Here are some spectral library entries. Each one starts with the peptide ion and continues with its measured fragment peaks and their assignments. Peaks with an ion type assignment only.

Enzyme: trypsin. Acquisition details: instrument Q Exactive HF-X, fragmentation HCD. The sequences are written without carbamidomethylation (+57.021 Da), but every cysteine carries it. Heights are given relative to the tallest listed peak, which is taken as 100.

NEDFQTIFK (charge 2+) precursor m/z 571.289
102.0569 = 44 immonium E
120.0828 = 64 immonium F
129.1042 = 65 y(1)-H2O
130.0884 = 40 y(1)-NH3
147.1150 = 94 y(1)
216.1011 = 100 a(2)
226.0854 = 49 b(2)-H2O
244.0966 = 61 b(2)
294.1854 = 99 y(2)
508.3213 = 61 y(4)
636.3810 = 38 y(5)
783.4532 = 57 y(6)
898.4791 = 95 y(7)
Est. probability: 99%

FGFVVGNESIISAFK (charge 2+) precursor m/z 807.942
120.0827 = 100 immonium F
129.1042 = 55 y(1)-H2O
205.0999 = 22 b(2)
304.1702 = 21 internal GFV
352.1699 = 88 b(3)
403.2397 = 12 internal GFVV
423.2451 = 46 a(4)
451.2416 = 34 b(4)
452.2578 = 33 y(4)
565.3430 = 17 y(5)
765.4655 = 15 y(7)
894.5000 = 13 y(8)
1008.5491 = 13 y(9)
1065.5719 = 85 y(10)
1164.6427 = 60 y(11)
1263.7129 = 15 y(12)
Est. probability: 99%

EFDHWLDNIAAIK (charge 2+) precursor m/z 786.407
110.0732 = 53 immonium H
120.0828 = 28 immonium F
129.1044 = 52 y(1)-H2O
130.0884 = 45 y(1)-NH3
147.1151 = 100 y(1)
249.1269 = 20 a(2)
253.0971 = 20 internal DH
260.2008 = 67 y(2)
331.2388 = 44 y(3)
402.2769 = 38 y(4)
501.2178 = 25 a(4)
529.2142 = 47 b(4)
585.7716 = 19 b(9)++
590.8360 = 46 y(10)++
629.4081 = 21 y(6)
687.3004 = 20 a(5)
715.2914 = 31 b(5)
744.4377 = 39 y(7)
777.4031 = 100 precursor-H2O++
857.5229 = 66 y(8)
1043.6047 = 63 y(9)
1057.4513 = 44 b(8)
1170.5327 = 22 b(9)
1241.5681 = 19 b(10)
1312.6161 = 38 b(11)
Est. probability: 99%